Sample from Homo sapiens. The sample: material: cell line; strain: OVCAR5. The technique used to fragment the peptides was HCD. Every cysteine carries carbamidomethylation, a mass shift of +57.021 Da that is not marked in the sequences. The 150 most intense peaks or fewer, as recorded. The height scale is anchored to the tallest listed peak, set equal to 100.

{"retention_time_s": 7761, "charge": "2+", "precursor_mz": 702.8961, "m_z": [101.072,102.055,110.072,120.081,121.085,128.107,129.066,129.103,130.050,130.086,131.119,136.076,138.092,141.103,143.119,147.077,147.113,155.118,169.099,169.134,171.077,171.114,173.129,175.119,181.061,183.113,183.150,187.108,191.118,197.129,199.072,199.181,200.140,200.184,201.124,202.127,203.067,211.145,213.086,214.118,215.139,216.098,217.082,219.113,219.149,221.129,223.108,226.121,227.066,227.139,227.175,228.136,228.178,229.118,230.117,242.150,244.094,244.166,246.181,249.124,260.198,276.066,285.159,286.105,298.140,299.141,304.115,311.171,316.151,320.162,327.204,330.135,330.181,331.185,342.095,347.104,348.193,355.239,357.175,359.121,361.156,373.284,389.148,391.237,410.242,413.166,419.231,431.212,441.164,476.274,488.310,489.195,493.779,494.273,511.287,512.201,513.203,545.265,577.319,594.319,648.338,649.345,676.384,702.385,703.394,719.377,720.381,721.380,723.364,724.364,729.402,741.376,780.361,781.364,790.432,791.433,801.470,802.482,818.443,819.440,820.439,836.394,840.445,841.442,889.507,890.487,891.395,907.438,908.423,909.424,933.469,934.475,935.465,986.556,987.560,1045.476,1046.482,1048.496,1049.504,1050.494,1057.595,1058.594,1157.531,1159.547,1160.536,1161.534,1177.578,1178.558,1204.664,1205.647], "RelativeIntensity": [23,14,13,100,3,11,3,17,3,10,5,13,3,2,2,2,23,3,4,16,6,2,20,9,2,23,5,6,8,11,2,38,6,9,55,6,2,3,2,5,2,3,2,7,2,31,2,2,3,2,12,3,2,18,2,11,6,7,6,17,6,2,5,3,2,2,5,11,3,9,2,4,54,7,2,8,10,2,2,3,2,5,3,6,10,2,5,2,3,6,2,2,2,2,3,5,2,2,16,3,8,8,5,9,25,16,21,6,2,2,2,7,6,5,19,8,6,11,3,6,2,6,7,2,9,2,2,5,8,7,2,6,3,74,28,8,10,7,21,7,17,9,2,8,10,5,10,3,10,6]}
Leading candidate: VTFAPVNVTTEVK (90%)
PTMs: none; Molecular formula: C64H105N15O20; Calculated mass: 1403.7660 Da; Precursor error: +8.3 ppm; Matched intensity: 54%; Cleavages seen: 10 of 12
Marked peaks:
102.055 → imm(E)
120.081 → imm(F)
121.085 → imm(F) isotope
129.103 → y1-18
130.086 → y1-17
141.103 → int AP-28
147.113 → y1
169.099 → int AP
169.134 → int PV-28
173.129 → a2
183.113 → b2-18
191.118 → int FA-28
197.129 → int PV
201.124 → b2
202.127 → b2 isotope
214.118 → int VN
219.113 → int FA
221.129 → int TF-28
229.118 → int EV
246.181 → y2
249.124 → int TF
311.171 → int PVN
320.162 → int TFA
330.181 → b3-18
331.185 → b3-18 isotope
348.193 → b3
391.237 → a4
410.242 → int PVNV
419.231 → b4
431.212 → int VTTE
476.274 → y4
493.779 → y9^2
511.287 → int PVNVT
577.319 → y5
594.319 → y11-17^2
676.384 → y6
729.402 → b7
790.432 → y7
791.433 → y7 isotope
889.507 → y8
986.556 → y9
987.560 → y9 isotope
1057.595 → y10
1058.594 → y10 isotope
1204.664 → y11